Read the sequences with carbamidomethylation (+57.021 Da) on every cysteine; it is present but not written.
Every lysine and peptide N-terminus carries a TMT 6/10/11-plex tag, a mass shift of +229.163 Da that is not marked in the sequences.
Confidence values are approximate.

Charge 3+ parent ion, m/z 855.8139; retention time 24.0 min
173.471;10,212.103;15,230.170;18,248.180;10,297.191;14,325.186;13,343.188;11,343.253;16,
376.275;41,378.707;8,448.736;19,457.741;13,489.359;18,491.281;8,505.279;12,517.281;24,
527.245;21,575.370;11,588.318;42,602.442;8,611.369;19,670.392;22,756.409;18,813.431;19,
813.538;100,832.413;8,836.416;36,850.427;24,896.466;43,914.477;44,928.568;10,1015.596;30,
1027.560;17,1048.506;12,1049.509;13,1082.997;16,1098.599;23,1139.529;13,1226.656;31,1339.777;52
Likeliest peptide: TADAPAGTLAQPGGISDPNLIK
Confidence: confident
Close rivals: none in contention
PTMs: only the fixed ones | Elemental formula: C107[13C]8H191N27[15N]2O36 | Precursor mass error: -0.7 ppm | Explained intensity: 69% | Cleavages seen: 14 of 21 | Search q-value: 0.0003 | Source protein: Vacuolar protein sorting-associated protein 1 (CTHT_0061810, G0SFF0) | Taxon: Chaetomium thermophilum
Fragment annotation:
212.103,internal-PN
230.170,tag ion
325.186,internal-PNL
376.275,y1
489.359,y2
517.281,b3
527.245,internal-PGGISD
588.318,b4
602.442,y3
670.392,y11(2+)
756.409,b6
813.431,b7
813.538,y5
896.466,b8-18
914.477,b8
928.568,y6
1015.596,y7
1027.560,b9
1098.599,b10
1226.656,b11
1339.777,y11

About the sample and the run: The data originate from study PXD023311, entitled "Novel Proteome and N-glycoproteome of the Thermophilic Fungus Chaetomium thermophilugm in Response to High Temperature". Sample organism: Thermochaetoides thermophila. The sample: strain: CGMCC 3.17990; material: mycelium; medium: CCM medium; time: 3 days growth; temperature: 30, 50 and 55 °C mixed in one TMT set; fraction: 1. Proteins were cut into peptides with trypsin. Instrument: Q Exactive Plus, HCD.